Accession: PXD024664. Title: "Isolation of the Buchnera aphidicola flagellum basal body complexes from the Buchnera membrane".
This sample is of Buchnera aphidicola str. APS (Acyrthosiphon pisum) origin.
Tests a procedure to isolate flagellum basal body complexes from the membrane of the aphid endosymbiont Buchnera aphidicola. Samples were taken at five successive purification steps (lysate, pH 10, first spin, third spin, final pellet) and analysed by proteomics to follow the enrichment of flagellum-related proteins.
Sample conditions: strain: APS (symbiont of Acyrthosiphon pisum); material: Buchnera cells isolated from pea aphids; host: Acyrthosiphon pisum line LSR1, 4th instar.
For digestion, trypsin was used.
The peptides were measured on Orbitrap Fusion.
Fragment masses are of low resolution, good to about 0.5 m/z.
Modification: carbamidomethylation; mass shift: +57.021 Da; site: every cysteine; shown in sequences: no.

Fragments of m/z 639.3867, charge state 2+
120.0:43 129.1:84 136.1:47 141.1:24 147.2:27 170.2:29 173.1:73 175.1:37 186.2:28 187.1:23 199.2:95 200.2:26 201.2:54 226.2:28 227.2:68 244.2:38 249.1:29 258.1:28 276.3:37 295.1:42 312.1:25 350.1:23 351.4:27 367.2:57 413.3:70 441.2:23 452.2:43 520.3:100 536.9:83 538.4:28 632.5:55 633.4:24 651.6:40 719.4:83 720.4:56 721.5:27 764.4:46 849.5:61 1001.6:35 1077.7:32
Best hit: SIANQILILHR
Match probability: 99%
Molecular formula: C57H100N18O15 | Monoisotopic mass: 1276.7616 Da | Mass error: -2.1 ppm | Matched intensity: 26% | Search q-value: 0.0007 | Measured neutral mass: 1276.759 Da | Order taken from the database: S1-I2, A3-Q5
Annotation:
120.0 43 n/a
129.1 84 n/a
136.1 47 n/a
141.1 24 n/a
147.2 27 n/a
170.2 29 n/a
173.1 73 a2
175.1 37 y1
186.2 28 n/a
187.1 23 n/a
199.2 95 n/a
200.2 26 n/a
201.2 54 b2
226.2 28 n/a
227.2 68 n/a
244.2 38 a3
249.1 29 n/a
258.1 28 n/a
276.3 37 n/a
295.1 42 n/a
312.1 25 y2
350.1 23 n/a
351.4 27 n/a
367.2 57 n/a
413.3 70 n/a
441.2 23 n/a
452.2 43 n/a
520.3 100 y4-H2O
536.9 83 n/a
538.4 28 y4
632.5 55 n/a
633.4 24 n/a
651.6 40 y5
719.4 83 n/a
720.4 56 n/a
721.5 27 n/a
764.4 46 y6
849.5 61 n/a
1001.6 35 n/a
1077.7 32 y9